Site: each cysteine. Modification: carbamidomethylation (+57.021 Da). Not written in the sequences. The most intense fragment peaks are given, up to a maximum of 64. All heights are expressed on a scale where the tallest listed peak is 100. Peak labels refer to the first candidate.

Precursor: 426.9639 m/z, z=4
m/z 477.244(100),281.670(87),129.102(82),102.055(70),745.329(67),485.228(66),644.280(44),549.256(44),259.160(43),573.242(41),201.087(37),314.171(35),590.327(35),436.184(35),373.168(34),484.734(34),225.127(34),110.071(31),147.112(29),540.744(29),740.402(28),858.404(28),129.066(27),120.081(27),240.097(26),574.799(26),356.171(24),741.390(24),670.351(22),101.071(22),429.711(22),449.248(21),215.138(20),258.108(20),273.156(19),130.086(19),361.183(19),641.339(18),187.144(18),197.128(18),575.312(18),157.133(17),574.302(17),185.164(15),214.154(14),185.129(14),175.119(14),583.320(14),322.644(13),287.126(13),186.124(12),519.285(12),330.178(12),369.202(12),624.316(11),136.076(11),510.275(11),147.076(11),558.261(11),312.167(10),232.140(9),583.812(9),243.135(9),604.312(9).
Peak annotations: 147.11 = y1 +K, 436.18 = y3 +CE, 573.24 = y4 +H, 287.13 = y4^2, 644.28 = y5 +A, 322.64 = y5^2, 745.33 = y6 +T, 373.17 = y6^2, 858.40 = y7 +L, 429.71 = y7^2, 558.26 = y9^2 +EQ, 273.16 = b3 +SGK, 330.18 = b4 +G, 477.24 = b5 +F, 590.33 = b6 +I, 129.10 = y1-H2O, 130.09 = y1-NH3, 484.73 = y8-H2O^2, 485.23 = y8-NH3^2, 549.26 = y9-H2O^2, 312.17 = b4-H2O, 449.25 = a5, 186.12 = int. GK, 187.14 = int. LT-CO, 197.13 = int. LT-H2O, 215.14 = int. LT, 240.10 = int. EQ-H2O, 243.14 = int. IE, 258.11 = int. EQ, 101.07 = Q immonium, 102.06 = E immonium, 110.07 = H immonium, 120.08 = F immonium
Ranking:
  SGKGFIEQLTAHCEK, probability 99%
Modified residues: only the fixed ones
Molecular formula: C73H117N21O24S
Calculated monoisotopic mass: 1703.8301 Da
Bonds covered: 10 of 14
Protein: 2,3-bisphosphoglycerate-independent phosphoglycerate mutase (gpmI, A0A6N2X3N5)
Location: 158-172
Species: Bacteroides intestinalis
Precursor neutral mass: 1703.826 Da
Order not fixed by the main ion series: S1-K3, E7-Q8, C13-E14

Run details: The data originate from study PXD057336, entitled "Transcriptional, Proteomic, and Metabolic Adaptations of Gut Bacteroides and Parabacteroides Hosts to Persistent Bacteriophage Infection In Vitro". Peptides were produced with trypsin as the protease. These are HCD spectra acquired on Orbitrap Exploris 480.